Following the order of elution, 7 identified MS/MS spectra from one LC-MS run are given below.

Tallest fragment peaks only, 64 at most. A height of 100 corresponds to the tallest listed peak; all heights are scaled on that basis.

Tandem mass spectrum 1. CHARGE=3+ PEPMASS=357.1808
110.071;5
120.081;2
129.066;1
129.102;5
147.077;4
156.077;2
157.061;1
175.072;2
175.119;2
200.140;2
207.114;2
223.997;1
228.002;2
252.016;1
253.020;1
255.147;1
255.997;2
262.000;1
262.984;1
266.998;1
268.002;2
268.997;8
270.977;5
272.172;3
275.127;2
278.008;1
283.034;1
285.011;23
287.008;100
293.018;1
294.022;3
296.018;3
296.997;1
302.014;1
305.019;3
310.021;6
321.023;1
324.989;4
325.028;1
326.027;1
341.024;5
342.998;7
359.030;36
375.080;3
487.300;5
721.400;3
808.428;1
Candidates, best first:
1. SSSSSFSKPR (confidence 90%)
Formula: C44H72N14O17 | Matched intensity: 9% | Residues the ladder does not order: S5-F6, S7-K8
Peak assignments: imm. F 120.081, a2 147.077, b2-H2O 157.061, b2 175.072, y1 175.119, y2-NH3 255.147, y2 272.172, y4 487.300, y6 721.400, y7 808.428

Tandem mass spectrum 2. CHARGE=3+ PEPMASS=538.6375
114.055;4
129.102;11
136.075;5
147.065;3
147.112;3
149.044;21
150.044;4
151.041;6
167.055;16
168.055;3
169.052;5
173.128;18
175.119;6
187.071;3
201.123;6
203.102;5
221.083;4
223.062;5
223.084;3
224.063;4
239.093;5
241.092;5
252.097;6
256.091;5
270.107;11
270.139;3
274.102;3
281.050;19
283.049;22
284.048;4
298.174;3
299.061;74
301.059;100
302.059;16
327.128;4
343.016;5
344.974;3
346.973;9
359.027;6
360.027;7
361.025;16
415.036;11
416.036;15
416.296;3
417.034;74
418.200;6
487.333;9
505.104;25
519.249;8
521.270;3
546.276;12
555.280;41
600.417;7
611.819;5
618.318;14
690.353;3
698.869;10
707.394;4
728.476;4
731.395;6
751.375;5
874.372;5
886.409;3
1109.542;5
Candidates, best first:
1. SLQDKDAQQLALKR (confidence 90%)
Formula: C68H120N22O23 | Matched intensity: 13% | Residues the ladder does not order: S1-L2, Q3-Q8, L12-K13
Peak assignments: a2 173.128, y1 175.119, b2 201.123, y3 416.296, y4 487.333, b5-NH3 555.280, y5 600.417, y12++ 707.394, y6 728.476
Apparently also in the isolation window: DASAIVTGEGR (2+, m/z 538.27): b2 187.071, b3 274.102, y4 418.200, y5 519.249, y6 618.318

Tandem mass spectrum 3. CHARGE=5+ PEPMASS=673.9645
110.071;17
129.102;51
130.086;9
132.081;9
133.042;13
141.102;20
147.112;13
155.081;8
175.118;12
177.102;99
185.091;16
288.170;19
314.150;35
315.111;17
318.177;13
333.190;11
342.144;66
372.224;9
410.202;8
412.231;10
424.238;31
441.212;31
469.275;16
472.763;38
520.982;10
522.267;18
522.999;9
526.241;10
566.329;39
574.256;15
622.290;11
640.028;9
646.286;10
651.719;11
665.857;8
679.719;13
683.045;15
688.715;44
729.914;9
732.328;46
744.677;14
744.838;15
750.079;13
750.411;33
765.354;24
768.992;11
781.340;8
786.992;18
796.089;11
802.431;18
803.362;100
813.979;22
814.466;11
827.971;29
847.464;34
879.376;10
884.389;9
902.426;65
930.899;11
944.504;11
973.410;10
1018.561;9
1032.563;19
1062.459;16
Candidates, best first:
1. RPSAPPTLREPQKPVPPSQPSSSPPPSPPPQK (confidence 90%)
Formula: C150H241N43O45 | Matched intensity: 32% | Residues the ladder does not order: R1-A4, P5-Q12, P14-V15, P16-Q19, P20-S21, P26-S27, P30-Q31
Peak assignments: y1-H2O 129.102, y1-NH3 130.086, y1 147.112, y6-H2O++ 318.177, y3 372.224, PPSQ internal 410.202, b4 412.231, y8++ 424.238, y4 469.275, y9++ 472.763, y5 566.329, b12++ 665.857, b19+++ 688.715, b13++ 729.914, b21+++ 750.079, y7 750.411, b15++ 827.971, y8 847.464, y9 944.504, b19++ 1032.563

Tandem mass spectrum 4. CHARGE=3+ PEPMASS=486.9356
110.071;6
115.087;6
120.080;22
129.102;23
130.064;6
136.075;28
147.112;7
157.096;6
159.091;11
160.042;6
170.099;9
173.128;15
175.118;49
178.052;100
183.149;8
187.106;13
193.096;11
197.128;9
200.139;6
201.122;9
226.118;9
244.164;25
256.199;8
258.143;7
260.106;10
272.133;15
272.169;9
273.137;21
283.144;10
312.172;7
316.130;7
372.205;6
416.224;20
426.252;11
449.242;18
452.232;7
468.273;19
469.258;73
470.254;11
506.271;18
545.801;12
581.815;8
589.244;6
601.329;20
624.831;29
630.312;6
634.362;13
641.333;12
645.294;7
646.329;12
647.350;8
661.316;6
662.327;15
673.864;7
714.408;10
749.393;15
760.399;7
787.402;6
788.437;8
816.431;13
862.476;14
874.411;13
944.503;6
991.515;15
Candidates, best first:
1. LPSAVEIDKAYPR (confidence 99%)
Formula: C66H107N17O20 | Matched intensity: 27% | Residues the ladder does not order: S3-A4, A10-Y11
Peak assignments: imm. Y 136.075, y1 175.118, a2 183.149, SAV internal 258.143, y2 272.169, y12+++ 449.242, b5 468.273, y4 506.271, y9++ 545.801, y11++ 624.831, y5 634.362, y6 749.393, y7 862.476, y8 991.515
Apparently also in the isolation window: FRLDNLGPQPGSR (3+, m/z 486.26): y4 416.224, y6 641.333, b5 646.329, b7 816.431

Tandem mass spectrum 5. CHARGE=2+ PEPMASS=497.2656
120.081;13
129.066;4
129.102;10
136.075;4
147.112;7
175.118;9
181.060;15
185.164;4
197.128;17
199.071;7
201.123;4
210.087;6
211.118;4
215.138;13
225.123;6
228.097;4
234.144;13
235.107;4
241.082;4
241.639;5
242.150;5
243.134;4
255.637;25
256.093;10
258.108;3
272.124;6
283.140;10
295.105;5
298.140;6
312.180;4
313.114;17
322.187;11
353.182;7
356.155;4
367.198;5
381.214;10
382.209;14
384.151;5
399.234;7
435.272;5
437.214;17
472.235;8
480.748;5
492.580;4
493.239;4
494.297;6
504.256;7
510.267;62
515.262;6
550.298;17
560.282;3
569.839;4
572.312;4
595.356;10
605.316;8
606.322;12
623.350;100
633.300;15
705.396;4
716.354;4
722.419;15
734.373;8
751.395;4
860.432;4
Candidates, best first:
1. ELQELFSK (confidence 99%)
Formula: C45H72N10O15 | Matched intensity: 16% | Residues the ladder does not order: E1-L2, Q3-E4
Peak assignments: imm. F 120.081, y1-H2O 129.102, y1 147.112, a2 215.138, b2-H2O 225.123, y2 234.144, b2 243.134, b3-H2O 353.182, y6-H2O++ 367.198, y3 381.214, y4 494.297, y6-NH3 734.373, y6 751.395

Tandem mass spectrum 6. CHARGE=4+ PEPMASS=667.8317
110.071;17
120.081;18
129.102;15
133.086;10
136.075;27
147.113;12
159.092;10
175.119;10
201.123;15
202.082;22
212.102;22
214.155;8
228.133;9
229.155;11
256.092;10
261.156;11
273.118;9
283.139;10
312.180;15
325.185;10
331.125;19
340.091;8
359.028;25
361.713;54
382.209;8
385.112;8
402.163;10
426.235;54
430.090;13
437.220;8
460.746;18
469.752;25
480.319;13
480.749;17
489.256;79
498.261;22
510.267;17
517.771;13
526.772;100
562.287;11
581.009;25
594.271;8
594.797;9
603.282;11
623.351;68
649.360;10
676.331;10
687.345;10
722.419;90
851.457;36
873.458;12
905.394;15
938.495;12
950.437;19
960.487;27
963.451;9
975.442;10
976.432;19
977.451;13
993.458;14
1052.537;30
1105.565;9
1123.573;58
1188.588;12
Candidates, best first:
1. QLQHWDGGAPNLYDISGSAHFINK (confidence 90%)
Formula: C120H174N34O36 | Matched intensity: 28% | Residues the ladder does not order: Q1-A9, P10-L12, D14-I15, G17-I22
Peak assignments: imm. H 110.071, imm. F 120.081, y1-H2O 129.102, imm. Y 136.075, y1 147.113, imm. W 159.092, a2 214.155, y2 261.156, APN internal 283.139, PNL internal 325.185, y9++ 480.749, b4-H2O 489.256, b11-NH3++ 594.271, y11++ 594.797, y12++ 676.331, y8 873.458, b8-NH3 905.394, y9 960.487, b9-H2O 975.442, b9-NH3 976.432, b9 993.458, y11 1188.588

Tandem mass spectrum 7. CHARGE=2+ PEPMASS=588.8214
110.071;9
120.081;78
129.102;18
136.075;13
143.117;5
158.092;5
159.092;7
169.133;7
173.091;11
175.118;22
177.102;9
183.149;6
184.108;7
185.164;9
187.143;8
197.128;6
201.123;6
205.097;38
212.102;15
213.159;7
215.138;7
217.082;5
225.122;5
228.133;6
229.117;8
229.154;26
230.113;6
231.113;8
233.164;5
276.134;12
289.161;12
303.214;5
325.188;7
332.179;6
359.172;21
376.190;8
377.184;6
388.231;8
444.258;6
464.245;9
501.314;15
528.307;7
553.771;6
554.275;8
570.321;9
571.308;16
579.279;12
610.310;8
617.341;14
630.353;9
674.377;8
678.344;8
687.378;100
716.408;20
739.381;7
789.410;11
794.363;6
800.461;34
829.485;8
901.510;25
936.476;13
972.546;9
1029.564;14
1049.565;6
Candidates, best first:
1. FGATLGELVGGR (confidence 99%)
Formula: C52H85N15O16 | Matched intensity: 60% | Residues the ladder does not order: none
Peak assignments: imm. F 120.081, y1-NH3 158.092, AT internal 173.091, y1 175.118, a2 177.102, LV-CO internal 185.164, TL-CO internal 187.143, TL-H2O internal 197.128, b2 205.097, GAT-H2O internal 212.102, LV internal 213.159, TL internal 215.138, GAT internal 230.113, b3 276.134, y3 289.161, b4-H2O 359.172, b4 377.184, y4 388.231, y5 501.314, y6 630.353, y7 687.378, b8 789.410, y8 800.461, y9 901.510, y10 972.546, y11 1029.564

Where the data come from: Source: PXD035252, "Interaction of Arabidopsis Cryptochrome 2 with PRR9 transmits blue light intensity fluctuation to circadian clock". The biological material was derived from Arabidopsis thaliana. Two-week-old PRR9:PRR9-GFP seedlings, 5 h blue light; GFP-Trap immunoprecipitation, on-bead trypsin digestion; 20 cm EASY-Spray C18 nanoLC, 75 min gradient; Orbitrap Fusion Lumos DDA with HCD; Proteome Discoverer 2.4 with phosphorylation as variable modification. Conditions of this sample: genotype: PRR9:PRR9-GFP transgenic; material: seedlings; treatment: blue light 40 µmol m-2 s-1; time: 5 h blue light from ZT0 (ZT5); medium: MS medium with 3% sucrose; extract: GFP-Trap immunoprecipitation of PRR9-GFP, on-bead trypsin digest. Protein cleavage by trypsin. The instrument in this experiment was Orbitrap Fusion Lumos; ions were fragmented by HCD.